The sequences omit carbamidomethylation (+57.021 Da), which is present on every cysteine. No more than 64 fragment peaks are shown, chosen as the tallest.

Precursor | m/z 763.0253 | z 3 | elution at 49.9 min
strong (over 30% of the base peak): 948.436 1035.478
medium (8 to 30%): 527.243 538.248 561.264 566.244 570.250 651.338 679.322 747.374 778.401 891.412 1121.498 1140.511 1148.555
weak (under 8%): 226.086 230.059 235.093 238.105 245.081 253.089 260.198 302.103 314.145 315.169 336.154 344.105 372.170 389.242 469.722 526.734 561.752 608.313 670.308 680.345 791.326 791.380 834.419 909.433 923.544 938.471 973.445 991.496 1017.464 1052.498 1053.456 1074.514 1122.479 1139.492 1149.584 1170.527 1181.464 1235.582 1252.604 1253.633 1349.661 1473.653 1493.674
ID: FSHGHIVCNSLSGGSWGDELK
Confidence: almost certain
Runners-up: none
Chemical formula: C99H147N29O32S
Precursor error: +2.3 ppm
Intensity explained: 68%
Bonds covered: 13 of 20
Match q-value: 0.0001
Measured neutral mass: 2286.054 Da
Order not shown by the fragments: F1-H3, G4-H5, G14-S15, W16-D18, L20-K21
Ions assigned:
260.20  y2
372.17  b3
389.24  y3
469.72  b8++
526.73  b9++
538.25  a5
561.75  b10-NH3++
566.24  b5
570.25  b10++
651.34  a6
670.31  b12++
679.32  b6
747.37  y6
778.40  b7
891.41  y8
948.44  y9
1017.46  y10-H2O
1035.48  y10
1121.50  b10-H2O
1122.48  b10-NH3
1139.49  b10
1148.56  y11
1235.58  y12
1252.60  b11

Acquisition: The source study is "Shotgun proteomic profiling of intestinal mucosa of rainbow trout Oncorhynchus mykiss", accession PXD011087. Species of origin: Oncorhynchus mykiss. Recorded for this sample: material: posterior intestinal mucosa; treatment: mock exposure (sterile tryptic soya broth); time: 3 days post exposure; extract: FASP tryptic digest. The digestion used trypsin. Spectra from TripleTOF 5600.